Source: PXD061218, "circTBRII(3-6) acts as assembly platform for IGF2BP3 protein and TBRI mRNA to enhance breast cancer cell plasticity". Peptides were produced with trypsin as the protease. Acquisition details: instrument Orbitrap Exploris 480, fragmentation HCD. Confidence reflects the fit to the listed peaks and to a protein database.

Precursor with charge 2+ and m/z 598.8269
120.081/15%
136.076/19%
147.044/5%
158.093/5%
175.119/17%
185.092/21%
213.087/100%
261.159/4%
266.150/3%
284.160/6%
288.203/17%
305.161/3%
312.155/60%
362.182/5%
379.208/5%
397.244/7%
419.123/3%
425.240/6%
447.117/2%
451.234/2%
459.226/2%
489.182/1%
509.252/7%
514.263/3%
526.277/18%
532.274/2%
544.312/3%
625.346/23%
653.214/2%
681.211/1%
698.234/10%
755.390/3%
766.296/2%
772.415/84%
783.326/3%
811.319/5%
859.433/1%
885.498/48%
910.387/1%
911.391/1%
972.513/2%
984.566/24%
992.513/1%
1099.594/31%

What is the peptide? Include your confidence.
1. PDVIFVFGFR [very strong, 99%]

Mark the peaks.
{"y1+": 175.12, "y3+": 379.21, "y4+": 526.28, "y5+": 625.35, "y6+": 772.42, "y7+": 885.50, "y8+": 984.57, "y9+": 1099.59, "b2+": 213.09, "b3+": 312.16, "b4+": 425.24, "y1-NH3+": 158.09, "y2-NH3+": 305.16, "y3-NH3+": 362.18, "y4-NH3+": 509.25, "y6-NH3+": 755.39, "a2+": 185.09, "a3+": 284.16, "a4+": 397.24, "internal-IF": 261.16, "internal-FVFG": 451.23, "imm(F)": 120.08}

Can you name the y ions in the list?
y1, y3, y4, y5, y6, y7, y8 and y9.

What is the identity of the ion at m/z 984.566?
The peak at m/z 984.566 is assigned to y8+, which represents the last 8 residues (VIFVFGFR), charge 1+.

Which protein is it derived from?
Small ribosomal subunit protein eS24 (RPS24, P62847), residues 52 to 61.

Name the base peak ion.
Ion b2+ is the peak at m/z 213.087: the first 2 residues (PD), charge 1+.